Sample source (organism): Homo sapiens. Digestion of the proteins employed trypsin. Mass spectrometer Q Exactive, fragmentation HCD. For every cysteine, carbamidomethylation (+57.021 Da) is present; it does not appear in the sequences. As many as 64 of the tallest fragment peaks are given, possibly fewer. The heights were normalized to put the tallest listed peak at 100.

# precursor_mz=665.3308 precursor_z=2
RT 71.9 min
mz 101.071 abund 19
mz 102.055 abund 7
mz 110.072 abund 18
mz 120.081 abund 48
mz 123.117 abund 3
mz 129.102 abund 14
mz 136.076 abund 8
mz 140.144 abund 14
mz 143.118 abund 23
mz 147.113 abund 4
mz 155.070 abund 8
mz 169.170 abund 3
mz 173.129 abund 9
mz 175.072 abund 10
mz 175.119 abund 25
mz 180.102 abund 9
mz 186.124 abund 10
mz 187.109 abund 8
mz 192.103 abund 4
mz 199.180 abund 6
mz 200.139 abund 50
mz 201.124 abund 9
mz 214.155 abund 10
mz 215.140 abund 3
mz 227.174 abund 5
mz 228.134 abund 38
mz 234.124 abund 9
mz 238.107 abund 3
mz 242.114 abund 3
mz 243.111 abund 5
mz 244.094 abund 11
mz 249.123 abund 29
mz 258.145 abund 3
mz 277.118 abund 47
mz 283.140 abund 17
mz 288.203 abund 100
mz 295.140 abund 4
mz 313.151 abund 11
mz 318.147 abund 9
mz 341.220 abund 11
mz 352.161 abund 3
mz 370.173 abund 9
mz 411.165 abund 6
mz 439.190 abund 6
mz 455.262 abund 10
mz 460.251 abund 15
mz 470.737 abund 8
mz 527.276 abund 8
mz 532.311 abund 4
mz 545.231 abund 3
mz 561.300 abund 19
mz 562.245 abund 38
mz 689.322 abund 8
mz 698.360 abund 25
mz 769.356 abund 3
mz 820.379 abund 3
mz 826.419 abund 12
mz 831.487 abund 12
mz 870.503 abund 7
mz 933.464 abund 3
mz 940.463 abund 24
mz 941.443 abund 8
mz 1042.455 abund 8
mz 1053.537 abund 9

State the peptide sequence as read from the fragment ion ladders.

The precursor at m/z 665.3308, charge 2+, has a neutral mass of 1328.647 Da.

y ladder, read from the C-terminal end, beginning with water plus a proton (19.018):
y1 175.119: +156.101 = R
y2 288.203: +113.084 = L/I
y4 460.251: +172.048 = a gap, perhaps D + G
y5 561.300: +101.049 = T
y6 698.360: +137.060 = H
y7 826.419: +128.059 = Q
y8 940.463: +114.044 = N
y9 1053.537: +113.074 = L/I
From the end of the y ladder to the whole peptide (MH+): 276.12 = a gap, perhaps E + F

We read the b series from the N-terminus, starting from a proton (1.007):
b2 277.118: +276.111 = a gap, perhaps E + F
b 769.356: +492.238 = a gap, not read here
b 1042.455: +273.099 = a gap, perhaps C(+57.02) + L/I, or S + W
End of the b ladder to MH+ - H2O: 269.19 = a gap, perhaps L/I + R

Putting the steps together: (276.111 Da)LNQHT(172.048 Da)LR. This is not a full sequence. L = Leu or Ile.

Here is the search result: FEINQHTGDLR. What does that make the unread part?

276.111 Da is FE, whose residues add up to 276.111.
172.048 Da is GD, whose residues add up to 172.048.
Whole peptide: calculated 1328.647 Da, measured 1328.647.

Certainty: 0.99
Ions assigned: 101.07 [imm. Q] | 102.06 [imm. E] | 110.07 [imm. H] | 120.08 [imm. F] | 175.12 [y1+] | 200.14 [internal IN-CO] | 228.13 [internal IN] | 243.11 [internal NQ] | 249.12 [a2+] | 277.12 [b2+] | 288.20 [y2+] | 411.17 [internal HTGD] | 460.25 [y4+] | 470.74 [y8++] | 527.28 [y9++] | 561.30 [y5+] | 698.36 [y6+] | 769.36 [b6+] | 826.42 [y7+] | 940.46 [y8+] | 1042.46 [b9+] | 1053.54 [y9+]